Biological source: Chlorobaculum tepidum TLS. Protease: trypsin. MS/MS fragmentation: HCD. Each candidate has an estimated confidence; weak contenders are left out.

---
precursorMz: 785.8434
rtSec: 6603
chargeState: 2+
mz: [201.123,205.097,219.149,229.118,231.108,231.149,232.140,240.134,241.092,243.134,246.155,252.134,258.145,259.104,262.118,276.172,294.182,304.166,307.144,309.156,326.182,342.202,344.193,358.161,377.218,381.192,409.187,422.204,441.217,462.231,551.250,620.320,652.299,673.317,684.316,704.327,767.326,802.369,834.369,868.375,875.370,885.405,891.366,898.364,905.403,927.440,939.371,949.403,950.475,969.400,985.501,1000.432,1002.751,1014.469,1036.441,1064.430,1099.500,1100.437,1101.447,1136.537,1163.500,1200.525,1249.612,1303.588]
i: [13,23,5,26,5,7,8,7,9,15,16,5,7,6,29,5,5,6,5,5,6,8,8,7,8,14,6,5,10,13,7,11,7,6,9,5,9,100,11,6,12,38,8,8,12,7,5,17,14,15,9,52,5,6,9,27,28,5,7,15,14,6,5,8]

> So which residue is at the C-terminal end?
K (lysine).

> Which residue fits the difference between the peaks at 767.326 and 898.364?
Gap of 131.038 observed, consistent with residue mass 131.040 for methionine (M).

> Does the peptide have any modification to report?
Yes, it bears oxidation on M11.

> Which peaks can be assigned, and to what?
229.118  b(2)
969.400  y(8)
201.123  a(2)
905.403  b(8)
834.369  y(7)-64
767.326  y(6)
1036.441  y(9)-64
342.202  b(3)
898.364  y(7)
258.145  y(2)-17
551.250  y(4)
673.317  b(6)
422.204  y(3)
1100.437  y(9)

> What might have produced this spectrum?
LDLEMAMTDEM(ox)QK
ID confidence: high
Likely co-fragmented peptide: GFGFVDM(ox)PNESEAR, charge 2, m/z 786.34; its peaks: b(2) 205.097, y(2) 246.155, b(3) 262.118, b(4) 409.187, y(4) 462.231, y(7) 802.369, y(8) 949.403, y(9) 1064.430, y(10) 1163.500